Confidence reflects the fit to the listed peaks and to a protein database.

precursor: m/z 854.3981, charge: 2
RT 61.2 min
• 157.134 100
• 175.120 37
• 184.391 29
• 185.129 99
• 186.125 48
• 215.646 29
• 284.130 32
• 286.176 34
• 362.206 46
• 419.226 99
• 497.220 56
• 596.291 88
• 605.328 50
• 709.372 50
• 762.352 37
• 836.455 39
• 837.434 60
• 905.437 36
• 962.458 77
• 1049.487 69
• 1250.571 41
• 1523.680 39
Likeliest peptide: ALTGDSNSGGQDSVGSQK
Reliability: confident, 99%
Mods: none | Formula: C66H110N22O31 | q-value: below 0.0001 | Neutral mass: 1706.782 Da | Order taken from the database: A1-L2, G4-D5, S6-N7, G10-D12, S13-V14, S16-K18
Interpreted peaks: 362.206 (y3); 419.226 (y4); 605.328 (y6); 905.437 (y9); 962.458 (y10); 1049.487 (y11); 1250.571 (y13); 1523.680 (y16); 185.129 (b2); 286.176 (b3); 157.134 (a2)

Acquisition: Species of origin: Mus musculus. Enzyme: trypsin. Measured on Q Exactive Plus (HCD).